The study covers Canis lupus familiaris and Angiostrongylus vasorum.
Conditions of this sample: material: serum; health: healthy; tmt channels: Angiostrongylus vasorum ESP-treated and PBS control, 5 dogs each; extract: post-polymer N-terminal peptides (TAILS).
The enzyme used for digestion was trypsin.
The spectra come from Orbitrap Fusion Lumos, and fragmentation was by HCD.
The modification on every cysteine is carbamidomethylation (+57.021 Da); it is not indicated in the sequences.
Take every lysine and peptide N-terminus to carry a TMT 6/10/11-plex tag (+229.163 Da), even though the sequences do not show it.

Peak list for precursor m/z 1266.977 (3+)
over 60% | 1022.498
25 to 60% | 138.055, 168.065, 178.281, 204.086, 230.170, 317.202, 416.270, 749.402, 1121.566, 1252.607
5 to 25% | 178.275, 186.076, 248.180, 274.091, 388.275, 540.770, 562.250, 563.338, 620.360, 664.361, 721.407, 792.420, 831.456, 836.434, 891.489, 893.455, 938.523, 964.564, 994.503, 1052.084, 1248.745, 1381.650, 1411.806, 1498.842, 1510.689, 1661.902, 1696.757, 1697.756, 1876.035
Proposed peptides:
- SVFGESGEVMEEADQVTLYSYKVQSTITSR: 0.99
Molecular formula: C160[13C]8H266N38[15N]2O57S
Calculated monoisotopic mass: 3797.9075 Da
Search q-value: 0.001
Residues whose order the peaks leave open: A13-D14, Q15-V16, T17-L18, S25-R30
Assignments: intact tag 230.170 | b1 317.202 | a2 388.275 | b2 416.270 | b3 563.338 | b4 620.360 | y6 664.361 | a5 721.407 | b5 749.402 | y7 792.420 | y12++ 831.456 | b6 836.434 | y8 891.489 | b7 893.455 | y14++ 938.523 | a8 994.503 | b8 1022.498 | y16++ 1052.084 | b9 1121.566 | y9 1248.745 | b10 1252.607 | b11 1381.650 | y10 1411.806 | y11 1498.842 | b12 1510.689 | y12 1661.902 | b14 1696.757 | b14 isotope 1697.756 | y14 1876.035